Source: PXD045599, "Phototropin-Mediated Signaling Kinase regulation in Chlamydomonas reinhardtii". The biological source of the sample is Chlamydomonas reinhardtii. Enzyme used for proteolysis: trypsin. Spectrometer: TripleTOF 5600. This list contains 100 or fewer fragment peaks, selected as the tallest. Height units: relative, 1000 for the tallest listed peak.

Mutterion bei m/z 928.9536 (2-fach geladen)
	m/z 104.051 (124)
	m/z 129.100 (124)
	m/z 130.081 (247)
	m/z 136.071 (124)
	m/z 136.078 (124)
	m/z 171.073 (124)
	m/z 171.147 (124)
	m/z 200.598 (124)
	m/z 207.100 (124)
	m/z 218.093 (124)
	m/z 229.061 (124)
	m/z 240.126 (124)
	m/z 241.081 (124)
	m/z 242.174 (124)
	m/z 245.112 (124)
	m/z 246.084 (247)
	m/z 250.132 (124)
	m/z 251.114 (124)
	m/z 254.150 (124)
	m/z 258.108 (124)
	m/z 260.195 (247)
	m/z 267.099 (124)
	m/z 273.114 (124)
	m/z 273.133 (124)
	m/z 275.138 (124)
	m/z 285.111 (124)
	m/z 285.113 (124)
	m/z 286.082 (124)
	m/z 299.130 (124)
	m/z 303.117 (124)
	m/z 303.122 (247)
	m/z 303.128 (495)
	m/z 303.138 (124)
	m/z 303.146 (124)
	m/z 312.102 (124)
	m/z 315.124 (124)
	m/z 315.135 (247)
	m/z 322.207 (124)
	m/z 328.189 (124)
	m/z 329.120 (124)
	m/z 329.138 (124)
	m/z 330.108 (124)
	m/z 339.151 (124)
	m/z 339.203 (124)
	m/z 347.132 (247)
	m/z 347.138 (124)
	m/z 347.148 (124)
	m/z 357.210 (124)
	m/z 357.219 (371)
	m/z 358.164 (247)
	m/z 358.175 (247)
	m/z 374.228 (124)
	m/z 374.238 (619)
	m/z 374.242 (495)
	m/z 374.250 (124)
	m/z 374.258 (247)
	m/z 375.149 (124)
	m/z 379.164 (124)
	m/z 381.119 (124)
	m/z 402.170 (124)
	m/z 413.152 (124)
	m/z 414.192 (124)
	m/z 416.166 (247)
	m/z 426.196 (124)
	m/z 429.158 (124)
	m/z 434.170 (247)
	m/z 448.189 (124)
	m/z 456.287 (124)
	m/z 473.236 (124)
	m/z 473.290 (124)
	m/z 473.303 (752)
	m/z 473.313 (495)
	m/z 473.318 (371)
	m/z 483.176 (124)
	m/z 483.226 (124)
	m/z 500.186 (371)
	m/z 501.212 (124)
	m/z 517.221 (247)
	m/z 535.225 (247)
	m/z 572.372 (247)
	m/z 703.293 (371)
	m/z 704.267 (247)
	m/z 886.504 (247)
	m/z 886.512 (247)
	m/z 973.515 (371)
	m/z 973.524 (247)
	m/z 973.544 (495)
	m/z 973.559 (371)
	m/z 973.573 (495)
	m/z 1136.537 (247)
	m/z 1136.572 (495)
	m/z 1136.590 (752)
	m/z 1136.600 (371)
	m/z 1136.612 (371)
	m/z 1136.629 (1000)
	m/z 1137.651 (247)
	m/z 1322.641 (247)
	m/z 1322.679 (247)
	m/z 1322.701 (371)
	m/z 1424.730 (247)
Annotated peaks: {"260.20": "y(2)", "374.24": "y(3)", "473.31": "y(4)", "572.37": "y(5)", "886.50": "y(8)", "973.52": "y(9)", "1136.59": "y(10)", "1322.68": "y(11)", "303.13": "b(3)", "434.17": "b(4)", "535.23": "b(5)", "357.21": "y(3)-NH3", "456.29": "y(4)-NH3", "416.17": "b(4)-H2O", "703.29": "b(6)-H2O", "704.27": "b(6)-NH3", "275.14": "a(3)", "347.14": "internal TNM", "104.05": "imm(M)", "136.08": "imm(Y)"}
Proposed sequence: STNMTWYSGQEVVNLK (prob. 0.99)
Matched intensity: 26%
Cleavages seen: 10 of 15
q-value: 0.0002